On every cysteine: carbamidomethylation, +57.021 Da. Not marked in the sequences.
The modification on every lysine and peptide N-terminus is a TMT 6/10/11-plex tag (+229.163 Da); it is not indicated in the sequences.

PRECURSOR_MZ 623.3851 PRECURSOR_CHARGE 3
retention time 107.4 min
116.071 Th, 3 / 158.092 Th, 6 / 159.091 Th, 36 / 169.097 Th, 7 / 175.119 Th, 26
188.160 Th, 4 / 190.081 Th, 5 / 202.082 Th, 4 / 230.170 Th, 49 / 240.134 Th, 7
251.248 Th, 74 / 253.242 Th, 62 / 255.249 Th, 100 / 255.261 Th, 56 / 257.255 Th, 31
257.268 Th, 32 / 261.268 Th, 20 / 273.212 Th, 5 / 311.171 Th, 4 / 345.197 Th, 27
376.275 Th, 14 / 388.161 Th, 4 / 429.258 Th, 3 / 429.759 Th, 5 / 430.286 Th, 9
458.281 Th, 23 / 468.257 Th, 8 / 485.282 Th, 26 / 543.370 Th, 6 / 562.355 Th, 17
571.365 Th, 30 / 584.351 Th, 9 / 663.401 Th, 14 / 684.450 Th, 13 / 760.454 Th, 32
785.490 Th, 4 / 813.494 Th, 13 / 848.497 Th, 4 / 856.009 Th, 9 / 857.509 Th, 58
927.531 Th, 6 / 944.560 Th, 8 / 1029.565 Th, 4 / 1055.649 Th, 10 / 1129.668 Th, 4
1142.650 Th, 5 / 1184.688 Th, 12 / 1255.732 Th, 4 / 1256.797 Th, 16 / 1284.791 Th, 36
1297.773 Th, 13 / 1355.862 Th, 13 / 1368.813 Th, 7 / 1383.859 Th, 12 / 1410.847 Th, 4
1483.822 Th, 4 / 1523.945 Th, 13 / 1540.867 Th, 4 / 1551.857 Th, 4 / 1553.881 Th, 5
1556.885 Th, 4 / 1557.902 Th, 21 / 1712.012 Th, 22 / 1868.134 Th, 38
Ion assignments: 175.119: y(1) | 485.282: y(5) | 584.351: y(6) | 1055.649: y(8) | 1184.688: y(9) | 1297.773: y(10) | 1523.945: y(12) | 345.197: b(1) | 458.281: b(2) | 571.365: b(3) | 684.450: b(4) | 813.494: b(5) | 927.531: b(6) | 1284.791: b(7) | 1383.859: b(8) | 158.092: y(1)-NH3 | 468.257: y(5)-NH3 | 430.286: a(2) | 543.370: a(3) | 785.490: a(5) | 1256.797: a(7) | 1355.862: a(8) | 1868.134: precursor | 240.134: internal PAA | 311.171: internal PAAA | 230.170: cleaved tag
First choice: DLLLENKVPAAAR
Certainty: 99%
Chemical formula: C78[13C]8H148N20[15N]2O23; Precursor error: +2.0 ppm; Share of listed intensity explained: 38%; Neutral mass: 1867.133 Da; Stretches of unproven order: P9-A12

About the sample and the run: The sample was prepared from Cyprinodon variegatus. The protease used was trypsin. Data were collected on LTQ Orbitrap Elite.